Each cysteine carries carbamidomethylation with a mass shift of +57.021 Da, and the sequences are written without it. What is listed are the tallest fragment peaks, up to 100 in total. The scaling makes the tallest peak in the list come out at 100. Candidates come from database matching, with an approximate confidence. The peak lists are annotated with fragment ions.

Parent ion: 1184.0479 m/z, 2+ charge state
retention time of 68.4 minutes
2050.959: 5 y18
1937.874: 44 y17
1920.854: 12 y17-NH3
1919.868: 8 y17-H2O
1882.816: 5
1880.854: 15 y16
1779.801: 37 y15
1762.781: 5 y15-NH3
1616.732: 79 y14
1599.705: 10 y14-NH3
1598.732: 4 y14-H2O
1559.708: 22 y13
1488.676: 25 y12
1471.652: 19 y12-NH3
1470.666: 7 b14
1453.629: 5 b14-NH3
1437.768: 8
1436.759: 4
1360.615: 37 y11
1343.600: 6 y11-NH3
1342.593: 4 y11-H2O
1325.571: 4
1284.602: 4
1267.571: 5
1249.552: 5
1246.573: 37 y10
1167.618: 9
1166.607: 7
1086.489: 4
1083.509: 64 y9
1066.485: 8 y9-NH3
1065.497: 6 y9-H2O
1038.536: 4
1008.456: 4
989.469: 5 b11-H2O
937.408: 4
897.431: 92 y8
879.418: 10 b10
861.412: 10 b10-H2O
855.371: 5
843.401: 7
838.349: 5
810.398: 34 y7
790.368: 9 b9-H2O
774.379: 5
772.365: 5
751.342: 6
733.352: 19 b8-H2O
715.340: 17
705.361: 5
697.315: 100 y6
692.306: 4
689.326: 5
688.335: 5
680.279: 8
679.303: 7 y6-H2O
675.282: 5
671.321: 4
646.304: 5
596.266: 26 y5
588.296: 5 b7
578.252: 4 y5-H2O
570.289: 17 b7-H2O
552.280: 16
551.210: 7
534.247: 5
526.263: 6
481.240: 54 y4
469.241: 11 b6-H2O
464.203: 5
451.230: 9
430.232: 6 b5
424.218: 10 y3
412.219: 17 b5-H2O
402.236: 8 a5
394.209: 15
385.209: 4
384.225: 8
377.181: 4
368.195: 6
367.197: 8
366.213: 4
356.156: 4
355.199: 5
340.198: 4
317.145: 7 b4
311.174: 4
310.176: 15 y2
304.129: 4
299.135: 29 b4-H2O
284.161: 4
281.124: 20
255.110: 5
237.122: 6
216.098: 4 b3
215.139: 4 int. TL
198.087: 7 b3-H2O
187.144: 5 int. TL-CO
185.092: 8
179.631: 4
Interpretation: GGTTLGTYGAQNYWSITDGNYK
Posterior probability: 99%
Mass error: -0.1 ppm
Matched intensity: 75%
Bond coverage: 18 of 21
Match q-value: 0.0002
Precursor neutral mass: 2366.081 Da
Stretches of unproven order: G1-T3, Y21-K22

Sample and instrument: Biological source: Segatella baroniae B14. Sample conditions: strain: B14; material: cells; medium: M2-B. Digestion protease: trypsin. For these measurements the instrument was Q Exactive HF and fragmentation was done by HCD.